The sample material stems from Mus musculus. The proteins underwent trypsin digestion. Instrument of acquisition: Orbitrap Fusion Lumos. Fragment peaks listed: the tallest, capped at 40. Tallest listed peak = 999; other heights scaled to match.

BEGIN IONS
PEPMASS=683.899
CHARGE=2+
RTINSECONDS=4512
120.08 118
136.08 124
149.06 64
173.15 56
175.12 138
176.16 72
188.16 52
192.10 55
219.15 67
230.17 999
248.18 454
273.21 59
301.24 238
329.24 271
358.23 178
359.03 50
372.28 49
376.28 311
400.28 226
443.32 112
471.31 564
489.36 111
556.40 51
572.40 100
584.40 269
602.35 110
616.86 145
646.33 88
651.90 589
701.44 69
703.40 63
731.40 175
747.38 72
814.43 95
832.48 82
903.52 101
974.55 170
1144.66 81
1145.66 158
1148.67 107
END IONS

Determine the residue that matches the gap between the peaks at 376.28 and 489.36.
gap=113.08; residue=leucine or isoleucine (L/I); residue mass=113.08

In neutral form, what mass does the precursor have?
1365.783 Da, obtained as 2 × (m/z − 1.00728).

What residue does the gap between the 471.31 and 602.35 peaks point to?
The step is 131.04; methionine (M) has residue mass 131.04 and matches it.

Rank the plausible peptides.
[TMT6plex]-VAAMEM[Oxidation]LK[TMT6plex], probability 99%

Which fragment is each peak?
230.17 = whole tag, 651.90 = p-CH4SO++, 471.31 = b3, 376.28 = y1, 329.24 = b1, 301.24 = a1, 400.28 = b2, 731.40 = b5, 974.55 = y7-CH4SO, 443.32 = a3, 489.36 = y2, 602.35 = b4, 903.52 = y6-CH4SO, 572.40 = y3-CH4SO, 814.43 = b6-CH4SO, 832.48 = y5-CH4SO, 701.44 = y4-CH4SO, 703.40 = a5, 372.28 = a2

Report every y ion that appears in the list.
y1 and y2.

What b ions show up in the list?
b1, b2, b3, b4 and b5.

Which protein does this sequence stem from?
Unconventional myosin-Id (Myo1d, Q5SYD0), residues 804 to 811.

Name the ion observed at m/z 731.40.
m/z 731.40 corresponds to b5, i.e. the first 5 residues (VAAME), charge 1+.